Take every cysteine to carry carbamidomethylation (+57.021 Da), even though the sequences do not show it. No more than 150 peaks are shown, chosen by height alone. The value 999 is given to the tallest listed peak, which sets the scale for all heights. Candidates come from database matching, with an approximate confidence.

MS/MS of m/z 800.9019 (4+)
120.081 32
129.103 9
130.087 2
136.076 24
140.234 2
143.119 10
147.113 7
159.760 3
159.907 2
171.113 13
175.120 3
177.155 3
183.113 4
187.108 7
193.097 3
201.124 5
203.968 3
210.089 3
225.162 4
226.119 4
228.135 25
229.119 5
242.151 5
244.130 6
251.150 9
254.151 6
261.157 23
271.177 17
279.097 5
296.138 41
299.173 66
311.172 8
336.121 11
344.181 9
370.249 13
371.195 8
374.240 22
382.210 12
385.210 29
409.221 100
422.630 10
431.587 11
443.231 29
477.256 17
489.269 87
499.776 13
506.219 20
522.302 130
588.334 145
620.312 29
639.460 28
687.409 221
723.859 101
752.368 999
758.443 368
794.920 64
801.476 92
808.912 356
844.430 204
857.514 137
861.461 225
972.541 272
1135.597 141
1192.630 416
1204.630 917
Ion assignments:
y1	147.113
y2	261.157
y3	374.240
y4	489.269
y5	588.334
y6	687.409
y7	758.443
y8	857.514
y9	972.541
y10	1135.597
y11	1192.630
b3	296.138
b4	409.221
b5	522.302
b8++	443.231
b9++	499.776
b13++	723.859
b14++	752.368
b15++	808.912
b16++	844.430
y1-H2O	129.103
y1-NH3	130.087
y2-NH3	244.130
int. DL-CO	201.124
int. DL	229.119
int. GLA	242.151
int. HL	251.150
int. YD	279.097
int. GYD	336.121
int. EGLA	371.195
int. DVAV	385.210
imm F	120.081
imm Y	136.076
Proposed sequence: SAHLLPEHIFDGEGLASSFGYDVAVVDLNK
Estimated confidence: 99%
Mods: none; Molecular formula: C145H218N36O46; Calculated mass: 3199.5826 Da; Precursor error: -1.3 ppm; Intensity explained: 71%; Bonds covered: 20 of 29; Protein: Integrin alpha-6 (ITGA6, P23229); Residues the ladder does not order: S1-H3, P6-H8, F10-E13, S17-F19
Probably co-isolated: VAGAVTELIQAAEAMK (2+, m/z 801.43): b2 171.113, b3 228.135, b4 299.173, y6 620.312, y11 1204.630

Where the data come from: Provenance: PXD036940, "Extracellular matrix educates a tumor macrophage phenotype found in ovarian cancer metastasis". Derived from Homo sapiens. Sample conditions: clinical group: ovarian cancer metastasis; extract: ECM enrichment, urea solubilization, trypsin digest. Cleavage enzyme: trypsin. The experiment used Q Exactive as its mass spectrometer.